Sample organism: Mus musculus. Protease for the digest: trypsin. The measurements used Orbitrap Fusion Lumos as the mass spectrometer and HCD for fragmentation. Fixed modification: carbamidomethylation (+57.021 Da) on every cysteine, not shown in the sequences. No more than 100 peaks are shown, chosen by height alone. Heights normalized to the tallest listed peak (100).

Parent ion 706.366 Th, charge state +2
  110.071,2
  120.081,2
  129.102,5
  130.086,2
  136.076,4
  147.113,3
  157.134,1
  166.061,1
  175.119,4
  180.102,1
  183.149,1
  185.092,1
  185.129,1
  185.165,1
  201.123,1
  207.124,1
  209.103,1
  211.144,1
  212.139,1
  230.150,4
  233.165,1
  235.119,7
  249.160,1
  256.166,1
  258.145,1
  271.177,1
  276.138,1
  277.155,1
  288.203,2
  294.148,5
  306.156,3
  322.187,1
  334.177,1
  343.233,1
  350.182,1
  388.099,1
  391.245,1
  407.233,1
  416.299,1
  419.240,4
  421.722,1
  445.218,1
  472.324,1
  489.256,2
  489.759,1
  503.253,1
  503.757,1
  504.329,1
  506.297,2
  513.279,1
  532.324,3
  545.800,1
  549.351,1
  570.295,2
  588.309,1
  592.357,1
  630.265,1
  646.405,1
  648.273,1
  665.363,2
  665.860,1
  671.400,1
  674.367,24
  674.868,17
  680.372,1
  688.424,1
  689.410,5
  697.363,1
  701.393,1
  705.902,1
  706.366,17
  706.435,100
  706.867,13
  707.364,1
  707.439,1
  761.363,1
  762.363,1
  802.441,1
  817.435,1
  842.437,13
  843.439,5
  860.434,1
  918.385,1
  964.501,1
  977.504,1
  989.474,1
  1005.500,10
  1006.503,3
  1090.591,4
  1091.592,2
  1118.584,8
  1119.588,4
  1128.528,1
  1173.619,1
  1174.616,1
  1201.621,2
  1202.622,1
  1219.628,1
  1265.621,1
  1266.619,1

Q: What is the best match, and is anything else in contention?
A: {"LAGRDLTDYLM(ox)K": 0.99}

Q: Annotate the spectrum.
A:
* 129.10 = y1-H2O+
* 130.09 = y1-NH3+
* 136.08 = imm Y
* 147.11 = y1+
* 157.13 = a2+
* 185.13 = b2+
* 230.15 = y2-CH4SO+
* 276.14 = y2-H2O+
* 294.15 = y2+
* 343.23 = y3-CH4SO+
* 407.23 = y3+
* 421.72 = b8++
* 503.25 = b9++
* 503.76 = b9++ isotope
* 506.30 = y4-CH4SO+
* 513.28 = b5+
* 570.30 = y4+
* 674.37 = precursor-CH4SO++
* 674.87 = precursor-CH4SO++ isotope
* 697.36 = precursor-H2O++
* 706.37 = precursor++
* 706.87 = precursor++ isotope
* 707.36 = precursor++ 2nd isotope
* 842.44 = b8+
* 843.44 = b8+ isotope
* 977.50 = a9+
* 1005.50 = b9+
* 1006.50 = b9+ isotope
* 1090.59 = a10+
* 1091.59 = a10+ isotope
* 1118.58 = b10+
* 1119.59 = b10+ isotope
* 1201.62 = b11-CH4SO+
* 1202.62 = b11-CH4SO+ isotope
* 1265.62 = b11+
* 1266.62 = b11+ isotope